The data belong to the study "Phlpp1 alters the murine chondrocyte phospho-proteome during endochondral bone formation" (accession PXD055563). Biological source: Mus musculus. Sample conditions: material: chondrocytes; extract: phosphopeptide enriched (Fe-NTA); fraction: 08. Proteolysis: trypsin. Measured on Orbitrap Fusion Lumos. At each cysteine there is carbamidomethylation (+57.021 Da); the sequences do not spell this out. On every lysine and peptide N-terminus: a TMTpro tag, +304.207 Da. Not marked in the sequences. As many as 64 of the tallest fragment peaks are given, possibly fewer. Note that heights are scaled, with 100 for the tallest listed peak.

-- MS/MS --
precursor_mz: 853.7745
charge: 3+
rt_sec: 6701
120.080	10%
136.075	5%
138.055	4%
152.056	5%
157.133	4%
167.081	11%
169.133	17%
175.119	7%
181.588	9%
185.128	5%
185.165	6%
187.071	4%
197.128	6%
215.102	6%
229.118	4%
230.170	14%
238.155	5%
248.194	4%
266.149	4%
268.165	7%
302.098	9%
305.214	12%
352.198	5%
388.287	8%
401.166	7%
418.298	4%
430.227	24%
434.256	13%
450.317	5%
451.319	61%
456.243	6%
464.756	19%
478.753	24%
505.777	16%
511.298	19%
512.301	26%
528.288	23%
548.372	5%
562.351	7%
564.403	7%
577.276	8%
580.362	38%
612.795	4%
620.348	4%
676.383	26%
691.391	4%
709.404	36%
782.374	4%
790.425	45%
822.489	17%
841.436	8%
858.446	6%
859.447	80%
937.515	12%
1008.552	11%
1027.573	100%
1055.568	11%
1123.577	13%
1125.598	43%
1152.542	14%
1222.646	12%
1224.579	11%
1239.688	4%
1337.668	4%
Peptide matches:
  EELNS[Phospho]PVAIVDADLEEK [near certain, 99%]
PTMs: phosphorylation on S5
Monoisotopic mass: 2558.3014 Da
Precursor mass error: +0.1 ppm
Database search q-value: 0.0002
Neutral mass: 2558.302 Da
Order taken from the database: E2-L3, S5-A8
Peaks accounted for:
b5-H3PO4: 859.447
y1: 451.319
b4: 790.425
y2: 580.362
y3: 709.404
b3: 676.383
int(PV-CO): 169.133
y4: 822.489
y7: 1123.577
b1: 434.256
y8: 1222.646
y5: 937.515
tag ion: 305.214
b8: 1224.579
b7-H3PO4: 1055.568
y6: 1008.552
int(DAD): 302.098
int(VDAD): 401.166
y2-H2O: 562.351
int(PVA): 268.165
int(VD): 215.102
int(PV): 197.128
int(AI): 185.128
y3-H2O: 691.391
b9-H3PO4: 1239.688
int(DA): 187.071
b9: 1337.668
int(AI-CO): 157.133
int(DL): 229.118